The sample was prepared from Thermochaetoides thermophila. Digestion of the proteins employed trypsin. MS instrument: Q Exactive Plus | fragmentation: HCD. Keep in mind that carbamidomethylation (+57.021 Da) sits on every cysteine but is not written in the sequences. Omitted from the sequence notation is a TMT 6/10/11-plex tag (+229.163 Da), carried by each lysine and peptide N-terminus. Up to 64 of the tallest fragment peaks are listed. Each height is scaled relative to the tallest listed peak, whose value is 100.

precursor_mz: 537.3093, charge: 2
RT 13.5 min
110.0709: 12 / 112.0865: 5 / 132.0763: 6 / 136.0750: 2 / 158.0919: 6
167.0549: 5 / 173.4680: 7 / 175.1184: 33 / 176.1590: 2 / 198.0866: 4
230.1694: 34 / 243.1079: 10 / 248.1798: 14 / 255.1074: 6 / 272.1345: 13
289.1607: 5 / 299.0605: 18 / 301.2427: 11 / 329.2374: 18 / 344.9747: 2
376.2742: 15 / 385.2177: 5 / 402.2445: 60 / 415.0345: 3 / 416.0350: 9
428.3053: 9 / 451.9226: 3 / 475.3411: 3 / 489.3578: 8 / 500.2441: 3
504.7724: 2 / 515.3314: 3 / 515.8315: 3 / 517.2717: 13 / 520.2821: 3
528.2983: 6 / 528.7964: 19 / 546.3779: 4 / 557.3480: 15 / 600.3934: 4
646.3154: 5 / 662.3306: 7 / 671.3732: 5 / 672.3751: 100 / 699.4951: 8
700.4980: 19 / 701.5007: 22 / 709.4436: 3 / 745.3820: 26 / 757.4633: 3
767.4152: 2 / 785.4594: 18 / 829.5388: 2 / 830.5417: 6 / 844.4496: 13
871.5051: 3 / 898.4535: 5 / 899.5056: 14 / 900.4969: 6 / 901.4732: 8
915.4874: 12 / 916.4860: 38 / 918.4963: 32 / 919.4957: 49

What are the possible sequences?
#1 VVEDINR (high, 99%)

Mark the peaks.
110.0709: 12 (n/a) / 112.0865: 5 (imm(R-NH3)) / 132.0763: 6 (n/a) / 136.0750: 2 (n/a) / 158.0919: 6 (y1-NH3)
167.0549: 5 (n/a) / 173.4680: 7 (n/a) / 175.1184: 33 (y1) / 176.1590: 2 (n/a) / 198.0866: 4 (n/a)
230.1694: 34 (tag ion) / 243.1079: 10 (n/a) / 248.1798: 14 (n/a) / 255.1074: 6 (n/a) / 272.1345: 13 (y2-NH3)
289.1607: 5 (y2) / 299.0605: 18 (n/a) / 301.2427: 11 (a1) / 329.2374: 18 (b1) / 344.9747: 2 (n/a)
376.2742: 15 (n/a) / 385.2177: 5 (y3-NH3) / 402.2445: 60 (y3) / 415.0345: 3 (n/a) / 416.0350: 9 (n/a)
428.3053: 9 (b2) / 451.9226: 3 (n/a) / 475.3411: 3 (n/a) / 489.3578: 8 (n/a) / 500.2441: 3 (y4-NH3)
504.7724: 2 (n/a) / 515.3314: 3 (n/a) / 515.8315: 3 (n/a) / 517.2717: 13 (y4) / 520.2821: 3 (n/a)
528.2983: 6 (n/a) / 528.7964: 19 (precursor-NH3(2+)) / 546.3779: 4 (n/a) / 557.3480: 15 (b3) / 600.3934: 4 (n/a)
646.3154: 5 (y5) / 662.3306: 7 (n/a) / 671.3732: 5 (n/a) / 672.3751: 100 (b4) / 699.4951: 8 (n/a)
700.4980: 19 (n/a) / 701.5007: 22 (n/a) / 709.4436: 3 (n/a) / 745.3820: 26 (y6) / 757.4633: 3 (a5)
767.4152: 2 (n/a) / 785.4594: 18 (b5) / 829.5388: 2 (n/a) / 830.5417: 6 (n/a) / 844.4496: 13 (n/a)
871.5051: 3 (a6) / 898.4535: 5 (n/a) / 899.5056: 14 (b6) / 900.4969: 6 (n/a) / 901.4732: 8 (n/a)
915.4874: 12 (n/a) / 916.4860: 38 (n/a) / 918.4963: 32 (n/a) / 919.4957: 49 (n/a)

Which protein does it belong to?
O-acyltransferase (CTHT_0069450, G0SHB7, Chaetomium thermophilum), residues 24 to 30.